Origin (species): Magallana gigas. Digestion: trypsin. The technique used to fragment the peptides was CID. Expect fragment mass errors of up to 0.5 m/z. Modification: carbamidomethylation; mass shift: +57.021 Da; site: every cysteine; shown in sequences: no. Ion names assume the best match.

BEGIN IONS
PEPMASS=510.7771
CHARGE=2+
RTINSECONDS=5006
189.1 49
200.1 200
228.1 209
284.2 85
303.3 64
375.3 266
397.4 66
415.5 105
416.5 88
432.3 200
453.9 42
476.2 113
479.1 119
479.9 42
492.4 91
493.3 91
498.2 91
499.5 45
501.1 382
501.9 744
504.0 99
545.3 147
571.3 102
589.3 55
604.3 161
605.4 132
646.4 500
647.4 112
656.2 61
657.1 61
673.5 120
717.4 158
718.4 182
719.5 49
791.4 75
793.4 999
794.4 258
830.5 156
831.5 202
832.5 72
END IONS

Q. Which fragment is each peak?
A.
- 303.3: y_3
- 432.3: y_4
- 545.3: y_5
- 646.4: y_6
- 793.4: y_7
- 397.4: y_7++
- 453.9: y_8++
- 228.1: b_2
- 375.3: b_3
- 476.2: b_4
- 589.3: b_5
- 718.4: b_6
- 571.3: b_5-H2O
- 200.1: a_2
- 501.9: precursor-H2O++
- 647.4: y_6 iso1
- 719.5: b_6 iso1
- 794.4: y_7 iso1

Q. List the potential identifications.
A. NLFTIEAGR - 0.99

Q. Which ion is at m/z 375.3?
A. m/z 375.3: b_3, the first 3 residues (NLF), charge 1+.